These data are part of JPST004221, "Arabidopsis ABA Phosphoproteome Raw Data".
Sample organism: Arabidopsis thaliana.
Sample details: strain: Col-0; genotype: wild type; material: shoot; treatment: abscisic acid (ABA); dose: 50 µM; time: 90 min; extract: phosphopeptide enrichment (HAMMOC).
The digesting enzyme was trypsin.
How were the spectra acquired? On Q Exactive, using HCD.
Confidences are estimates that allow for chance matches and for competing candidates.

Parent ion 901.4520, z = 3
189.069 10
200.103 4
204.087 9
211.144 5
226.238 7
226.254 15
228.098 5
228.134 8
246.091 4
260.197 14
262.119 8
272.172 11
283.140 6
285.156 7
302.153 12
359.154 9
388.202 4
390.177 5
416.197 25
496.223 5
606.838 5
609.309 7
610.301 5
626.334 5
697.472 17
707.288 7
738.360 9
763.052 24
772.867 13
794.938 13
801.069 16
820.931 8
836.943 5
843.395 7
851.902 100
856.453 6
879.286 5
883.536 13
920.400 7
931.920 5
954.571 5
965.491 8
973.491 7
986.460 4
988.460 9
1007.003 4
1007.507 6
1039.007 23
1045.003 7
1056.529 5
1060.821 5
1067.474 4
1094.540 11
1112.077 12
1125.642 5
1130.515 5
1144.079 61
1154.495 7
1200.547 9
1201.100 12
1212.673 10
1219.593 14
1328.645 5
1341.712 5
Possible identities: {"MGINPIMM(ox)SAGELESGNAGEPAKLIR": "about even, 60%", "MGINPIM(ox)MSAGELESGNAGEPAKLIR": "less likely, 35%"}
Measured neutral mass: 2701.334 Da
Peak assignments for the leading candidate:
* 189.07 = b2
* 285.16 = internal GIN
* 302.15 = b3
* 388.20 = a4
* 416.20 = b4
* 496.22 = b5-NH3
* 606.84 = y12++
* 609.31 = b6-NH3
* 626.33 = b6
* 697.47 = y6
* 801.07 = y23+++
* 820.93 = y16++
* 856.45 = y17++
* 883.54 = y8
* 954.57 = y9
* 973.49 = y19++
* 1007.00 = y20-CH4SO++
* 1007.51 = y20-CH4SO++ isotope
* 1039.01 = y20++
* 1112.08 = y22-CH4SO++
* 1125.64 = y11
* 1144.08 = y22++
* 1201.10 = y23++
* 1212.67 = y12
* 1341.71 = y13